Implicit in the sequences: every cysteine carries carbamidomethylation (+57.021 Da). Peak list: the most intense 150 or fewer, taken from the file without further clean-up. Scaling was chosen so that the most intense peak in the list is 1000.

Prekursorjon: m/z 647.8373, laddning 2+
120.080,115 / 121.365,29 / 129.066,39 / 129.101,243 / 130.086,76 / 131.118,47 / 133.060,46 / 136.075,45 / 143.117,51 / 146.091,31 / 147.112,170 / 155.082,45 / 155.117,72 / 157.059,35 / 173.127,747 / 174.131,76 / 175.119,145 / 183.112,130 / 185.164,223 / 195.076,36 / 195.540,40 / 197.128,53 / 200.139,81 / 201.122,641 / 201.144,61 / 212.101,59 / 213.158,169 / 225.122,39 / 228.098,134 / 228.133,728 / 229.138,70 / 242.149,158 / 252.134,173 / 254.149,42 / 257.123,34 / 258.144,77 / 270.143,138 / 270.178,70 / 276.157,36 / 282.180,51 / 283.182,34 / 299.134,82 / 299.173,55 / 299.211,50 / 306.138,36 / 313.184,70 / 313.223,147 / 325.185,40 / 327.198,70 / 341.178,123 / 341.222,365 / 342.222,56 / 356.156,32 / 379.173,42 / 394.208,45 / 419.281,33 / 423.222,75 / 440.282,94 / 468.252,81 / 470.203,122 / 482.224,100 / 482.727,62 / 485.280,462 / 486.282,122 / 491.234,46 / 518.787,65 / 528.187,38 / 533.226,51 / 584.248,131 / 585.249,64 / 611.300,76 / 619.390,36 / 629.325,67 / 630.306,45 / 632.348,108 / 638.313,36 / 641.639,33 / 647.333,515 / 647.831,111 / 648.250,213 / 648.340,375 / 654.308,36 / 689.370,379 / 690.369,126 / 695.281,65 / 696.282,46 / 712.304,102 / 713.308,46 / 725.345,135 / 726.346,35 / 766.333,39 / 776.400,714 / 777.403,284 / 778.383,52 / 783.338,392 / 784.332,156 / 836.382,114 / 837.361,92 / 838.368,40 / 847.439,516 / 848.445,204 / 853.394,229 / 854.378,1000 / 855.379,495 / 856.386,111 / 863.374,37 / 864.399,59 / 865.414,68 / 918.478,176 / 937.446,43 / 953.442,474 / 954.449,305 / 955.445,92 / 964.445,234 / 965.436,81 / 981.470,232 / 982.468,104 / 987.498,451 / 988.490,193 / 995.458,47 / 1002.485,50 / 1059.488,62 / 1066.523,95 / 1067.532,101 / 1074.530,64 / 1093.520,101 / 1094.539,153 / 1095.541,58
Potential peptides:
#1 SLIQQNSTFEK - 99%
Share of listed intensity explained: 22%
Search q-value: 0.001
Organism: Caenorhabditis elegans
Measured neutral mass: 1293.660 Da
Order not fixed by the main ion series: S1-L2, S7-T8
Ion assignments:
imm F	120.080
y1-H2O	129.101
y1-NH3	130.086
y1	147.112
a2	173.127
a2 iso1	174.131
b2-H2O	183.112
b2	201.122
y2-H2O	258.144
y2	276.157
y3	423.222
y8-H2O²⁺	482.224
y8-H2O²⁺ iso1	482.727
y8²⁺	491.234
y5	611.300
p²⁺	647.831
y6	725.345
y6 iso1	726.346
y7-NH3	836.382
y7	853.394
y8-NH3	964.445
y8	981.470
y8 iso1	982.468
b9-NH3	1002.485
y9	1094.539
y9 iso1	1095.541
Probably mixed in: AGVLVAAQNCYK [z=2] - b2 129.066, b3 228.133, b5 440.282, y3 470.203, y4 584.248, y5 712.304, y6 783.338, y7 854.378, y8 953.442, y9 1066.523

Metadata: This one is from Caenorhabditis elegans. Experimental condition: material: embryos; treatment: heat stress (26 °C); extract: GFP-Trap immunoprecipitation. Cleaved with trypsin. Note that the data were acquired on Orbitrap Exploris 480 with HCD fragmentation.